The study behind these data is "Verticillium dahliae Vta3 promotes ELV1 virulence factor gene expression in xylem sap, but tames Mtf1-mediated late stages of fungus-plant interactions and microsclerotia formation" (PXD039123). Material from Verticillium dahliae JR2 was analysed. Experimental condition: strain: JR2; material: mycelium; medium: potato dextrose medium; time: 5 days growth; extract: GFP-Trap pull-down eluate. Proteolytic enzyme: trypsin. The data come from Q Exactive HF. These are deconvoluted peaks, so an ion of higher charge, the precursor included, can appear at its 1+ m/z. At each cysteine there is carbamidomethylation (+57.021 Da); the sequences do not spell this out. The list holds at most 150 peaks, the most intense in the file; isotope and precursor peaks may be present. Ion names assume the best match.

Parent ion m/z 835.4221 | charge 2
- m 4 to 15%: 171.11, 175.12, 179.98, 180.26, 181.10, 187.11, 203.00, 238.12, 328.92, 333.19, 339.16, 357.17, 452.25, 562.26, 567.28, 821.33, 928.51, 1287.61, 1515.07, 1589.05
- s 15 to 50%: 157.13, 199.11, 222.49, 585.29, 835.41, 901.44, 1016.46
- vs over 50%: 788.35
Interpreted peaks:
a2: 157.13
PT-CO internal: 171.11
y1: 175.12
PT-H2O internal: 181.10
PT internal: 199.11
y3: 333.19
PTGT internal: 357.17
y5: 562.26
PTGTLD internal: 585.29
y7: 788.35
y8: 901.44
y9: 1016.46
y12: 1287.61
Proposed peptides:
  AIPTGTLDLPENDSAR (confidence 0.90)
Formula: C70H116N20O27
Calculated mass: 1668.8319 Da
Cleavages seen: 7 of 15
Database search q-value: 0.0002
Residues whose order the peaks leave open: A1-T4, G5-L7, P10-E11, N12-D13, S14-A15